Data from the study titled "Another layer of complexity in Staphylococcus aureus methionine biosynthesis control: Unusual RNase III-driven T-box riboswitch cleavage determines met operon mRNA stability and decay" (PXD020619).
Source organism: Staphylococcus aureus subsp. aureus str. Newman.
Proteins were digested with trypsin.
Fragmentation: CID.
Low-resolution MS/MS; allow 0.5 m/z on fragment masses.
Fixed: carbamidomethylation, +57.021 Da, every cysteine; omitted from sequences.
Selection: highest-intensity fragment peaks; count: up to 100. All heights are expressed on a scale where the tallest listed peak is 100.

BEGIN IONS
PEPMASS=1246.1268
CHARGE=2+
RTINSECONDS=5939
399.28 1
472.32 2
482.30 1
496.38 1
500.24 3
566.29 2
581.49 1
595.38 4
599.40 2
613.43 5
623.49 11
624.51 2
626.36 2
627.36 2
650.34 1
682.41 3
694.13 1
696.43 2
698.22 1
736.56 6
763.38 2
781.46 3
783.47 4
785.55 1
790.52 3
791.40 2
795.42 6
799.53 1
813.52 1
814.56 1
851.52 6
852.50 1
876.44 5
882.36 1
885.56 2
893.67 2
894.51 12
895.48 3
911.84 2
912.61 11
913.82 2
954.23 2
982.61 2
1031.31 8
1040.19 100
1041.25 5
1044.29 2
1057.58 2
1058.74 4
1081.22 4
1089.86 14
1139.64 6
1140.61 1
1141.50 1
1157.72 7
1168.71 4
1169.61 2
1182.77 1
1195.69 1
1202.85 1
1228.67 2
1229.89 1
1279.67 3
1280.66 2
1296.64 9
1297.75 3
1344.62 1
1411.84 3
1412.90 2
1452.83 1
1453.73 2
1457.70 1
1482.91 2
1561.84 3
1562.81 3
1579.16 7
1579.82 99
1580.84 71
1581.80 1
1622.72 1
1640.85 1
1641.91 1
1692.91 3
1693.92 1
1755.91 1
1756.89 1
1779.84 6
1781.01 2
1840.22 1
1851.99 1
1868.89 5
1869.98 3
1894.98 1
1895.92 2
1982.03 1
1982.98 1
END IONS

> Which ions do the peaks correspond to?
mz,ion
566.29,y(5)
623.49,y(6)
736.56,y(7)
851.52,y(8)
1168.71,y(11)
1296.64,y(12)
1411.84,y(13)
1482.91,y(14)
1579.82,y(15)
790.52,y(15)²⁺
1692.91,y(16)
1779.84,y(17)
1040.19,y(20)²⁺
1089.86,y(21)²⁺
912.61,b(9)
1868.89,b(18)
1279.67,y(12)-NH3
1561.84,y(15)-H2O
781.46,b(8)-H2O
894.51,b(9)-H2O
624.51,y(6) iso1
852.50,y(8) iso1
895.48,b(9)-H2O iso1
1169.61,y(11) iso1
1280.66,y(12)-NH3 iso1
1297.75,y(12) iso1
1412.90,y(13) iso1
1580.84,y(15) iso1
1693.92,y(16) iso1
1781.01,y(17) iso1
1869.98,b(18) iso1

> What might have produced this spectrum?
ITVVPSDSIPADQEGMDIGPNTVK[Label:13C(6)15N(2)]
ID confidence: secure, 99%
Close rivals: none

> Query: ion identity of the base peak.
m/z 1040.19 corresponds to y(20)²⁺, i.e. the last 20 residues (PSDSIPADQEGMDIGPNTVK), charge 2+.

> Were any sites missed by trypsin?
None were missed.